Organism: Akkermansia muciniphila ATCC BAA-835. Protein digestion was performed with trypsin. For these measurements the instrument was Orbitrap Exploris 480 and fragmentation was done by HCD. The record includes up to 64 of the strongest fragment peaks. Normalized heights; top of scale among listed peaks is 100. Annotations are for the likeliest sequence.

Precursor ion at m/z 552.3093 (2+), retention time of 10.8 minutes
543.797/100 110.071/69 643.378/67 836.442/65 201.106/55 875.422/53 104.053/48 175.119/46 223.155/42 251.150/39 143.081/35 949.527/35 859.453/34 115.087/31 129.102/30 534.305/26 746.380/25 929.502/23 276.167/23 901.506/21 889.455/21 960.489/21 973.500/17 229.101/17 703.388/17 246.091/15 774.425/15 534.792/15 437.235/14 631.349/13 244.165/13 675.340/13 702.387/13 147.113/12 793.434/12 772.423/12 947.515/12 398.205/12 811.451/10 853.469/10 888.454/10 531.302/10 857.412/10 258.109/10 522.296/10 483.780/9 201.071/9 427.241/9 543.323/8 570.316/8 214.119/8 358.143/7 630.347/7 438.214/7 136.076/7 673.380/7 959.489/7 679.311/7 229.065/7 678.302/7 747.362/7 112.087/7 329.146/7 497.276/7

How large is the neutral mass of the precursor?
Taking the proton mass 1.00728 off the m/z and then multiplying by 2 gives 1102.604 Da.

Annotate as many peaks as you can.
| m/z | ion |
|---|---|
| 175.119 | y1 +R |
| 534.305 | y4 +PVY |
| 853.469 | y6 +YR |
| 427.241 | y6 2+ |
| 483.780 | y7 2+ +L |
| 251.150 | b2 +HL |
| 570.316 | b4 +YR |
| 929.502 | b7 +PVY |
| 673.380 | y5-NH3 |
| 836.442 | y6-NH3 |
| 949.527 | y7-NH3 |
| 223.155 | a2 |
| 901.506 | a7 |
| 543.797 | precursor-NH3 2+ |
| 110.071 | H immonium |
| 112.087 | R-NH3 immonium |
| 136.076 | Y immonium |

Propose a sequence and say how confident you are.
#1 HLYRPVYR	almost certain
Further peaks fit a co-eluting peptide: AAADAASVEAPK [z=2] - b2 143.081, y1 147.113, b3 214.119, y2 244.165, b4 329.146, y6 630.347, y8 772.423